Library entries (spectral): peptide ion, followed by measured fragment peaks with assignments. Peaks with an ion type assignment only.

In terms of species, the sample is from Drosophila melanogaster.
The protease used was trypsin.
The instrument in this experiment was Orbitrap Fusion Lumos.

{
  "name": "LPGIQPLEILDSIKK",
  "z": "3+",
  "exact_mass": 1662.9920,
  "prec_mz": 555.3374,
  "peak_list": [[275.206, 9, "y2"], [509.309, 33, "b5"], [590.344, 22, "y5"], [703.432, 23, "y6"], [719.437, 10, "b7"], [816.519, 18, "y7"], [945.557, 19, "y8"], [1155.688, 30, "y10"], [1550.906, 100, "y14"]]
}
Estimated probability: 99%

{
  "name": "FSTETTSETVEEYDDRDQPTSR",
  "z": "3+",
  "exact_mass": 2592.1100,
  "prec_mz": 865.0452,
  "peak_list": [[203.102, 3, "internal TT"], [207.112, 6, "a2"], [217.099, 3, "b2-H2O"], [235.107, 6, "b2"], [318.144, 9, "b3-H2O"], [487.730, 4, "y8^2+"], [588.301, 7, "y5"], [691.296, 6, "y11^2+"], [805.346, 7, "y13^2+"], [855.887, 20, "y14^2+"], [963.917, 13, "y16^2+"], [1014.440, 17, "y17^2+"], [1065.468, 1, "b10-H2O"], [1120.484, 6, "y19-H2O^2+"], [1129.479, 31, "y19^2+"], [1179.999, 31, "y20^2+"], [1223.510, 13, "y21^2+"], [1510.642, 16, "y12"], [1926.826, 79, "y16"], [2027.873, 100, "y17"], [2110.885, 13, "y18-H2O"]]
}
Estimated probability: 99%

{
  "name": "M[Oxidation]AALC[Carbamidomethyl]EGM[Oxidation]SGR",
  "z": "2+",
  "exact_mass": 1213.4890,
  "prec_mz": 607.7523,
  "peak_list": [[155.081, 3, "b2-CH4SO"], [175.118, 1, "y1"], [191.084, 22, "a2"], [219.079, 53, "b2"], [226.118, 8, "b3-CH4SO"], [232.141, 2, "y2"], [262.122, 6, "y5^2+"], [272.108, 2, "b3-H2O"], [290.117, 41, "b3"], [319.173, 3, "y3"], [375.206, 3, "a4"], [403.203, 9, "b4"], [459.233, 5, "y5-CH4SO"], [463.194, 4, "y8^2+"], [466.209, 3, "y4"], [523.230, 21, "y5"], [563.228, 2, "b5"], [588.276, 9, "y6-CH4SO"], [598.754, 4, "parent-H2O^2+"], [599.240, 3, "parent-NH3^2+"], [634.253, 2, "y6-H2O"], [652.274, 29, "y6"], [748.306, 31, "y7-CH4SO"], [812.303, 100, "y7"], [861.389, 36, "y8-CH4SO"], [925.388, 86, "y8"], [932.427, 29, "y9-CH4SO"], [996.422, 64, "y9"], [1067.464, 12, "y10"]]
}
Estimated probability: 99%